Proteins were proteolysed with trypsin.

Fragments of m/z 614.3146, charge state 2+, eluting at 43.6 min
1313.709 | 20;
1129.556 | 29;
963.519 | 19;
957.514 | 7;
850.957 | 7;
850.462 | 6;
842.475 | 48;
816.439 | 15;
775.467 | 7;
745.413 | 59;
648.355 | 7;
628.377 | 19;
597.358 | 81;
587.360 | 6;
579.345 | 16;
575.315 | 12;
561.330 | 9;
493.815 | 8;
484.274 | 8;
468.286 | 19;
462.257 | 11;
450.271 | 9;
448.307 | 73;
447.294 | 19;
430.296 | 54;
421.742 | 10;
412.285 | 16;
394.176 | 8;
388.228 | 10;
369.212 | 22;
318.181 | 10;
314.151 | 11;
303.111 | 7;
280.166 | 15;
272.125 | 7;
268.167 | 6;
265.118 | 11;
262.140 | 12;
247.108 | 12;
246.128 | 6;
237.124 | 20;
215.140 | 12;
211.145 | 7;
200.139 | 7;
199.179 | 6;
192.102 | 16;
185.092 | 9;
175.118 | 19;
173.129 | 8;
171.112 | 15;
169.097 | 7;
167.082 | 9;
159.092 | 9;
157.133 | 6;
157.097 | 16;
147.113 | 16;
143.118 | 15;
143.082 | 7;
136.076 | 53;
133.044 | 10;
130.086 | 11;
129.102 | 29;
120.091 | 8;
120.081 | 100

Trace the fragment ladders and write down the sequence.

The 2+ precursor ion, m/z 614.3146, has neutral mass 1226.615 Da.

For the y series, read from the C-terminus and start from water plus a proton (19.018):
y1 147.113: +128.095 = K
y2 262.140: +115.027 = a gap consistent with D
y4 462.257: +200.117 = a gap that may be L/I + S, or T + V (this step gives no order)
y5 561.330: +99.073 = V
y6 648.355: +87.025 = S
y7 745.413: +97.058 = P
y8 816.439: +71.026 = A
y9 963.519: +147.080 = F
From the final y ion to the full peptide (MH+): 264.10 = a gap that may be T + Y (this step gives no order)

That gives (264.10 Da)FAPSV(200.117 Da)(115.027 Da)K; these steps do not settle the rest.

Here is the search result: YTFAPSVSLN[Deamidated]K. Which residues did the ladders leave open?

264.10 = YT (calculated 264.111)
200.117 = SL (calculated 200.116)
115.027 = N[Deamidated] (calculated 115.027)
The peptide's calculated mass is 1226.618 Da.

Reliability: 0.99
Fragment ions:
120.081,immonium F
129.102,y1-H2O
130.086,y1-NH3
136.076,immonium Y
147.113,y1
237.124,a2
247.108,b2-H2O
262.140,y2
265.118,b2
394.176,b3-H2O
462.257,y4
484.274,PSVSL internal
561.330,y5
648.355,y6
745.413,y7
816.439,y8
963.519,y9